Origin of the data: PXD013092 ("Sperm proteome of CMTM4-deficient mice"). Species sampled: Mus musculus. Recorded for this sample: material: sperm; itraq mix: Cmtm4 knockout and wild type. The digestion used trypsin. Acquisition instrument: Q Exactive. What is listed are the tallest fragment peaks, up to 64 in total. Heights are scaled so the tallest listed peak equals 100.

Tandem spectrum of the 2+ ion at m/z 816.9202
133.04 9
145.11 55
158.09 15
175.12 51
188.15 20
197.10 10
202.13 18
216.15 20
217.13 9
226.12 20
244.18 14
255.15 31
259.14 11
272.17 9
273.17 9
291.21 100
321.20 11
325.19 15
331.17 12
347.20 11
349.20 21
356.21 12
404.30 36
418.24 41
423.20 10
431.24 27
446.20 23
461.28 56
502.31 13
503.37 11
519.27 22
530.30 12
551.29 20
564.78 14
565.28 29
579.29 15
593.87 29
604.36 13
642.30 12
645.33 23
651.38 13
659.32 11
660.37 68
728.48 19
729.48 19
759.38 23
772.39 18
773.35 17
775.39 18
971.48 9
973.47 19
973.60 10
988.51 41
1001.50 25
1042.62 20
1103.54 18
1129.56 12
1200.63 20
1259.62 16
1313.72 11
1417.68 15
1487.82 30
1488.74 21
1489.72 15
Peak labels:
m/z 175.12: y1
m/z 347.20: y3
m/z 418.24: y4
m/z 660.37: y6
m/z 775.39: y7
m/z 988.51: y9
m/z 1103.54: y10
m/z 1259.62: y12
m/z 1417.68: y14
m/z 216.15: b1
m/z 273.17: b2
m/z 431.24: b4
m/z 530.30: b5
m/z 645.33: b6
m/z 759.38: b7
m/z 973.47: b9
m/z 158.09: y1-NH3
m/z 259.14: y2-NH3
m/z 971.48: y9-NH3
m/z 356.21: b3-H2O
m/z 188.15: a1
m/z 502.31: a5
m/z 145.11: whole tag
Possible peptides:
#1 [+144.1021]-AGTGVDNVDLEAATR - 0.99
PTMs: an iTRAQ 4-plex tag on the N-terminus; Backbone bonds with an ion: 12 of 14; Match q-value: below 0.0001; From protein: D-3-phosphoglycerate dehydrogenase (Phgdh, Q61753); Residues: 76-90; Measured neutral mass: 1631.826 Da